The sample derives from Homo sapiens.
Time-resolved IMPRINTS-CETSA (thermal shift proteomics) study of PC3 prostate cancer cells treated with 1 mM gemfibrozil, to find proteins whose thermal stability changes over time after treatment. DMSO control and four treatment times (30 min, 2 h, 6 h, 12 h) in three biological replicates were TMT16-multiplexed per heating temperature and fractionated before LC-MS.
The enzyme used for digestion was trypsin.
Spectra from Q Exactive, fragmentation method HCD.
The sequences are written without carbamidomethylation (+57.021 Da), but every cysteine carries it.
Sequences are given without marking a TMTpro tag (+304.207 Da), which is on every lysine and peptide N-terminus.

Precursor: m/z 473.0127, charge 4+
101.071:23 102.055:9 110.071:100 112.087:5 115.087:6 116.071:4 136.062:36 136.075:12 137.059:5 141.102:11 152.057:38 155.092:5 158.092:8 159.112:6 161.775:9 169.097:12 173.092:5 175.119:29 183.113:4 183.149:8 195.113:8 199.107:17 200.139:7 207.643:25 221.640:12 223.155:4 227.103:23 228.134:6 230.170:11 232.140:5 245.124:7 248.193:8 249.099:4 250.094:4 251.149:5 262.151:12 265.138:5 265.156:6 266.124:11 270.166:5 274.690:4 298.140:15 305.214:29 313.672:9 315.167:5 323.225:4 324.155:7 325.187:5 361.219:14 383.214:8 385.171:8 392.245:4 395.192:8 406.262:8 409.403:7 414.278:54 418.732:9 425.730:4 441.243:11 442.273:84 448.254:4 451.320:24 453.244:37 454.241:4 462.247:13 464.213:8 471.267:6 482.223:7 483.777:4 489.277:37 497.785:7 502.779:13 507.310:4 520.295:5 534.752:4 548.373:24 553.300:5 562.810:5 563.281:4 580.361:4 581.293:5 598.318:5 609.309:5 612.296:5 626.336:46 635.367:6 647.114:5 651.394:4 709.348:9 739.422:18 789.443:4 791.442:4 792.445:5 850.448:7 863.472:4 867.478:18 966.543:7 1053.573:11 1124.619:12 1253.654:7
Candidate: HPPEASVQIHQVSR (confidence 0.99)
Modified residues: only the fixed ones | Formula: C76[13C]7H134N24[15N]2O24 | Intensity explained: 66% | Backbone bonds with an ion: 13 of 13 | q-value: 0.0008 | Measured neutral mass: 1888.022 Da | Order not shown by the fragments: none
Ion assignments: {"110.07": "immonium H", "442.27": "b1", "414.28": "a1", "626.34": "y5", "489.28": "y4", "453.24": "b6-H2O^2", "175.12": "y1", "305.21": "whole tag", "227.10": "int(PE)", "101.07": "immonium Q", "739.42": "y6", "867.48": "y7", "199.11": "int(PE-CO)", "298.14": "int(PEA)", "361.22": "y3", "462.25": "b6^2", "502.78": "b7-H2O^2", "1124.62": "y10", "262.15": "y2", "221.64": "b1^2", "266.12": "int(HQ)", "1053.57": "y9", "313.67": "y5^2", "102.06": "immonium E", "418.73": "b5^2", "383.21": "b4^2", "195.11": "int(PP)", "158.09": "y1-NH3", "385.17": "int(PEAS)", "395.19": "int(PPEA)", "245.12": "y2-NH3", "850.45": "y7-NH3", "966.54": "y8", "1253.65": "y11", "324.16": "int(PPE)", "482.22": "int(PPEAS)", "200.14": "int(VQ-CO)", "471.27": "y4-H2O", "228.13": "int(VQ)", "581.29": "int(PPEASV)", "609.31": "y5-NH3", "562.81": "y10^2", "112.09": "immonium R-NH3", "251.15": "int(IH)", "270.17": "b2^2", "612.30": "int(PEASVQ)", "315.17": "int(SVQ)", "425.73": "y7-NH3^2", "483.78": "y8^2", "223.16": "int(IH-CO)"}